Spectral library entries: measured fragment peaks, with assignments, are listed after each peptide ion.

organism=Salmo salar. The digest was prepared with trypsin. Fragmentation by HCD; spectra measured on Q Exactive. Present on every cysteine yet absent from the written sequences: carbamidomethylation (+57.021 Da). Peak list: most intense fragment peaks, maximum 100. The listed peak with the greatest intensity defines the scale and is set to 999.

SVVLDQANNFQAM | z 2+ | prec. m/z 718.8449
101.072	231	Imm-Q
104.053	142	Imm-M
114.092	30	?
120.072	30	?
120.081	804	Imm-F
127.087	63	?
129.067	39	?
129.102	66	?
133.032	128	?
145.255	30	?
147.076	48	?
147.113	56	?
150.046	58	?
150.058	946	y1+
155.081	35	?
159.113	698	a2+
165.103	37	?
172.108	41	int QA-CO
173.092	84	?
175.090	108	?
182.093	51	?
185.164	149	int VL-CO
187.108	999	b2+
200.103	98	int QA
212.065	42	?
213.159	118	int VL
216.098	78	int DQ-CO
218.149	69	?
221.095	559	y2+
226.083	72	?
229.095	88	int NN
234.123	58	int NF-CO
241.154	139	?
243.108	43	?
244.093	77	int DQ
244.165	52	?
246.127	94	?
262.119	59	int NF
274.121	51	?
276.134	166	int FQ
286.176	639	b3+
298.108	34	?
300.129	34	int ANN
310.458	34	?
328.187	125	int VLD
329.185	34	?
331.143	142	y3-H2O+
349.152	40	y3+
354.141	240	?
357.176	39	int LDQ
359.132	34	?
373.152	37	?
375.202	37	?
376.159	37	int NNF
385.151	37	?
397.205	32	?
399.258	55	b4+
405.174	45	?
411.165	44	?
428.212	40	int LDQA
439.229	46	?
444.364	34	?
447.198	38	int ANNF
456.041	33	?
467.218	54	?
497.436	36	?
522.273	34	?
540.077	36	?
541.204	63	?
558.229	106	?
575.257	63	?
595.306	61	?
642.340	63	b6+
646.279	41	?
690.280	53	?
713.384	46	b7+
738.343	45	?
755.348	67	?
899.102	39	?
902.440	40	?
924.423	43	?
941.467	53	b9+
969.461	52	?
1025.112	42	?
1095.645	40	?
Confidence: 0.99

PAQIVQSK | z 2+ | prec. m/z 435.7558
101.071	373	Imm-Q
102.055	42	?
110.071	431	?
111.092	39	?
117.102	52	?
119.081	372	?
129.102	472	y1-H2O+
130.086	290	y1-NH3+
136.076	227	?
141.102	999	a2+
143.119	87	?
147.113	377	y1+
149.023	54	?
157.084	237	?
169.097	572	b2+
171.076	57	?
175.119	73	?
183.076	55	?
186.124	101	?
195.076	166	?
197.129	94	?
198.089	61	int QS-H2O
199.106	54	?
200.102	209	int AQ
204.134	71	?
206.030	61	?
214.155	88	int QI-CO
216.098	56	int QS
228.135	149	int VQ
230.113	214	?
230.162	81	?
234.144	362	y2+
240.134	53	?
242.151	100	int QI
258.144	80	?
263.139	57	?
276.157	71	?
297.156	386	b3+
301.141	81	?
307.078	62	?
313.187	162	int AQI
315.166	61	int VQS
323.207	52	?
342.706	101	y6-H2O++
344.193	170	y3-H2O+
345.176	163	y3-NH3+
362.204	203	y3+
370.685	136	?
377.201	154	?
396.181	90	?
410.239	131	b4+
412.204	116	?
413.199	66	?
421.202	59	?
426.199	244	?
426.702	246	?
461.270	315	y4+
509.309	60	b5+
574.356	260	y5+
631.289	67	?
639.326	78	?
640.334	105	?
685.393	284	y6-NH3+
702.411	203	y6+
751.376	51	?
773.452	388	y7+
774.445	146	?
Confidence: 0.99